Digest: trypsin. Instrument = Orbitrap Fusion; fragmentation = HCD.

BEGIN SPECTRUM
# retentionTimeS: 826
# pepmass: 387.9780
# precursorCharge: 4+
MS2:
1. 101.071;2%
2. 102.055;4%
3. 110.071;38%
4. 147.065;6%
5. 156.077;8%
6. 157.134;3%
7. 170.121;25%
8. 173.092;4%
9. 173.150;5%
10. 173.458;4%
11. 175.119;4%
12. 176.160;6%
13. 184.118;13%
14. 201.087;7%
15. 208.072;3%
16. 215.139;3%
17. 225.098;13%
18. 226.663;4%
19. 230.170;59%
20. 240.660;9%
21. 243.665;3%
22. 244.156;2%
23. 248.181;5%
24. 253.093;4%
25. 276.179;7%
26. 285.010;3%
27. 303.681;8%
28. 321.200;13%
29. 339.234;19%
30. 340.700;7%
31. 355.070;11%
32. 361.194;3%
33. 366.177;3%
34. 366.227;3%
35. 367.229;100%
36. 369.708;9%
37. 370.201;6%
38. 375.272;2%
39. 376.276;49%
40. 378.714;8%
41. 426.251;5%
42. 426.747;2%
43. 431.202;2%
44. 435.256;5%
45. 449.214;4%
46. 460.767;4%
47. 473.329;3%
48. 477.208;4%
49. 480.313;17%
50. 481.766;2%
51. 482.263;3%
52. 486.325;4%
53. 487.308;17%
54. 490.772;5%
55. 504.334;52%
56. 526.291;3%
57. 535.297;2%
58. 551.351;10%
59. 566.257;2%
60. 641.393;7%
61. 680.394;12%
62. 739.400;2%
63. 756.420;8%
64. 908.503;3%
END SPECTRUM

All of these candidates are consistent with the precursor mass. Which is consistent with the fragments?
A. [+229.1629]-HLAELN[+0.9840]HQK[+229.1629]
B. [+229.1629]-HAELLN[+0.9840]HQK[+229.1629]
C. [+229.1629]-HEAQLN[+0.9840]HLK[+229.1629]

Answer: A, [+229.1629]-HLAELN[+0.9840]HQK[+229.1629]. Matched ions (b and y): 17 for A, 12 for B and 3 for C.

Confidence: 99%
Interpreted peaks: 367.229 is b1, 230.170 is cleaved tag, 504.334 is y2, 376.276 is y1, 110.071 is H immonium, 339.234 is a1, 480.313 is b2, 487.308 is y2-NH3, 321.200 is y3^2, 184.118 is b1^2, 225.098 is N[+0.9840]H-CO internal, 680.394 is b4, 551.351 is b3, 240.660 is b2^2, 756.420 is y4, 378.714 is y4^2, 340.700 is b4^2, 276.179 is b3^2, 201.087 is AE internal, 641.393 is y3, 370.201 is y4-NH3^2, 435.256 is y5^2, 490.772 is y6-H2O^2, 173.092 is AE-CO internal, 102.055 is E immonium, 486.325 is y2-H2O, 253.093 is N[+0.9840]H internal, 526.291 is y7-H2O^2, 366.177 is LN[+0.9840]H internal, 908.503 is b6, 101.071 is Q immonium, 535.297 is y7^2, 739.400 is y4-NH3, 244.156 is y2-NH3^2